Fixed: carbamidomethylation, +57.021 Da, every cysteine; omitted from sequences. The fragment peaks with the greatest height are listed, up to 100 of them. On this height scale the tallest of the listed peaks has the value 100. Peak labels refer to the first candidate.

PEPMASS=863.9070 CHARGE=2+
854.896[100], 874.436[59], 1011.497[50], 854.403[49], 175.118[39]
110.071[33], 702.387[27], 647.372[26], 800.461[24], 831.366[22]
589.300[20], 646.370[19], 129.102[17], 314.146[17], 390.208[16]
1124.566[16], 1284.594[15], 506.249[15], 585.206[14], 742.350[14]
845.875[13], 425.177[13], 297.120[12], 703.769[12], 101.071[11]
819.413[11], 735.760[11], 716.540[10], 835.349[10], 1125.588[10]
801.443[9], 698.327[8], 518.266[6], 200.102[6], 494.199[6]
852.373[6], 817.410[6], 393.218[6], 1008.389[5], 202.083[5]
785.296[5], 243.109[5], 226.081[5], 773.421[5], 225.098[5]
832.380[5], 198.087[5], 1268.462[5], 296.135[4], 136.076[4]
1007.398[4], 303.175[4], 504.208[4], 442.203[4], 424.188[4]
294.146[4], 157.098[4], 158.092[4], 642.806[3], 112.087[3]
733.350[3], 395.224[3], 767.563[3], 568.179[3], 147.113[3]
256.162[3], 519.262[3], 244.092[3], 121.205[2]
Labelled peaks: 101.07 [a1]; 110.07 [immonium H]; 112.09 [immonium R-NH3]; 158.09 [y1-NH3]; 175.12 [y1]; 200.10 [internal AQ]; 225.10 [b2-H2O]; 226.08 [b2-NH3]; 243.11 [b2]; 296.14 [b3-H2O]; 297.12 [b3-NH3]; 303.18 [y2]; 314.15 [b3]; 390.21 [y3]; 424.19 [b4-H2O]; 425.18 [b4-NH3]; 442.20 [b4]; 504.21 [b9-NH3 2+]; 506.25 [y9 2+]; 518.27 [y4]; 585.21 [b5-NH3]; 589.30 [y5]; 642.81 [y11 2+]; 698.33 [y12-NH3 2+]; 702.39 [y6]; 733.35 [y13-H2O 2+]; 742.35 [y13 2+]; 817.41 [y7]; 835.35 [b7-NH3]; 852.37 [b7]; 854.40 [parent-H2O 2+]; 854.90 [parent-NH3 2+]; 874.44 [y8]; 1007.40 [b9-NH3]; 1011.50 [y9]; 1124.57 [y10]; 1284.59 [y11]
Best candidate: QNAQCLHGDIAQSQR picked at isotope +1 - fairly high
Modified residues: only the fixed ones
Chemical formula: C68H112N26O25S
Monoisotopic mass: 1724.8013 Da
Share of listed intensity explained: 70%
Bonds covered: 13 of 14
Protein match: ATP-dependent RNA helicase DDX50 (DDX50, Q9BQ39)
Observed mass: 1725.799 Da (M+1 peak)

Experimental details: Source organism: Homo sapiens. Conditions of this sample: strain: primary erythroid progenitor (CFU-E) cells; material: whole cell lysate; clinical group: healthy donor; treatment: unstimulated, growth factor deprived; method: label-free LC-MS/MS, Q Exactive. The sample was digested using trypsin. MS/MS fragmentation: HCD.